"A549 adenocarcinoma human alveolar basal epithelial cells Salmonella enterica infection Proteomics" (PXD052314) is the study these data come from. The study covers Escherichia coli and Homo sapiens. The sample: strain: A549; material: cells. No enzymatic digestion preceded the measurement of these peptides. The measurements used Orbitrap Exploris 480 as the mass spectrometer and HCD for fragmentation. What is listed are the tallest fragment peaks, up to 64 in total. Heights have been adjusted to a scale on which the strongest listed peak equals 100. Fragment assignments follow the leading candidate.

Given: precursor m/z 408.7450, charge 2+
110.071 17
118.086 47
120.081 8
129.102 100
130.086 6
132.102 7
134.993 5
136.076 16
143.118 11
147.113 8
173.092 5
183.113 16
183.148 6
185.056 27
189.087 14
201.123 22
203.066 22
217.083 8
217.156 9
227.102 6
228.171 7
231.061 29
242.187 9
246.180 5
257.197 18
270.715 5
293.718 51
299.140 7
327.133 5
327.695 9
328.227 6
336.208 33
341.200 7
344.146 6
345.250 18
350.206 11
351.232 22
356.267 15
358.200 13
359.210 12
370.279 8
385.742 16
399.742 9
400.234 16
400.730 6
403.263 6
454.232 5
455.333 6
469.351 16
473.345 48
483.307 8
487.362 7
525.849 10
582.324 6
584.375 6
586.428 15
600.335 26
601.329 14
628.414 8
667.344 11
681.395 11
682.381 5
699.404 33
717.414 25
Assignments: {"y1 +V": 118.086, "y2 +V": 217.156, "y3 +K": 345.250, "y4 +K": 473.345, "y5 +I": 586.428, "y5^2+": 293.718, "y6^2+ +D": 351.232, "b2 +DD": 231.061, "b3 +I": 344.146, "b5 +KK": 600.335, "b6 +V": 699.404, "b6^2+": 350.206, "y3-NH3": 328.227, "y4-H2O": 455.333, "b4-H2O": 454.232, "b5-H2O": 582.324, "b6-H2O": 681.395, "b6-NH3": 682.381, "b6-H2O^2+": 341.200, "a2": 203.066, "parent-H2O^2+": 399.742, "parent-NH3^2+": 400.234, "internal KV": 228.171, "internal IK": 242.187, "internal KK": 257.197, "internal KKV": 356.267, "internal IKK": 370.279, "internal IKKV": 469.351}
Leading candidate: DDIKKVV
Confidence: fairly high, 90%
PTMs: none | Chemical formula: C36H65N9O12 | Matched intensity: 50% | Cleavages seen: 6 of 6 | Precursor neutral mass: 815.475 Da | Stretches of unproven order: none